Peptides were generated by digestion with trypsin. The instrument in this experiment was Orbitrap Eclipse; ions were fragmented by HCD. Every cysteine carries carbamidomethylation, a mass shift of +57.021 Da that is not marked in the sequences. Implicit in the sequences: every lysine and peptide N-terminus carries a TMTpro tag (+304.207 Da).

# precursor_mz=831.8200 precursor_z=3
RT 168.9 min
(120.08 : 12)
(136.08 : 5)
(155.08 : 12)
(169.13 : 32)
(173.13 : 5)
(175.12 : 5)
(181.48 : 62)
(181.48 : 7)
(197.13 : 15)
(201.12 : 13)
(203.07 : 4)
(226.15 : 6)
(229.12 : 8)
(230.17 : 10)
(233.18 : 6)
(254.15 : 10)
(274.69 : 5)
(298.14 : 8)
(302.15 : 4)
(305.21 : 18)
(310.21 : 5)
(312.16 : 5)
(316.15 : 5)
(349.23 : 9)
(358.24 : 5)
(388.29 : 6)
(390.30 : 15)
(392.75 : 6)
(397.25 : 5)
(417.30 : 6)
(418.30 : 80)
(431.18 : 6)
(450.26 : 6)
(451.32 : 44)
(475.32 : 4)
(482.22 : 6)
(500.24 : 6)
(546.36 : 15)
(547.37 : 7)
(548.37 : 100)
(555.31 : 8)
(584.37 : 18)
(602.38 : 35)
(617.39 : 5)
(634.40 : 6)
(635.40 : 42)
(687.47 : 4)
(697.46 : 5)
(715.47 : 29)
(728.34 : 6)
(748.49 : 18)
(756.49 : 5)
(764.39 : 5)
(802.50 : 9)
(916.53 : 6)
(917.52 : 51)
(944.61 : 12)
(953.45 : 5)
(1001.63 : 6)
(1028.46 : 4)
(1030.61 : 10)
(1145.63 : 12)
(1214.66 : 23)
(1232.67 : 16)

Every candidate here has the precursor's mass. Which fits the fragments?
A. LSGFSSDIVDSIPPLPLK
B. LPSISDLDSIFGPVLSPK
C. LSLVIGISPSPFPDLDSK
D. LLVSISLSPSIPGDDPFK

Option B. b and y ions matched: 3 for A, 15 for B, 2 for C and 2 for D.

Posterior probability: 0.99
Annotation:
- F immonium, 120.08
- internal GP, 155.08
- internal PV-CO, 169.13
- internal SI-CO, 173.13
- internal PV, 197.13
- internal SI, 201.12
- internal SD, 203.07
- internal DL, 229.12
- internal GPV, 254.15
- y2^2+, 274.69
- internal ISD-H2O, 298.14
- internal FGP, 302.15
- intact tag, 305.21
- internal PVL, 310.21
- internal ISD, 316.15
- a1, 390.30
- internal PVLS, 397.25
- b1, 418.30
- internal SDLD, 431.18
- y1, 451.32
- internal PSISD, 500.24
- y2, 548.37
- b3-H2O, 584.37
- b3, 602.38
- y3-H2O, 617.39
- y3, 635.40
- a4, 687.47
- b4-H2O, 697.46
- b4, 715.47
- y4, 748.49
- b5, 802.50
- b6, 917.52
- y6, 944.61
- y7, 1001.63
- b7, 1030.61
- b8, 1145.63
- b9-H2O, 1214.66
- b9, 1232.67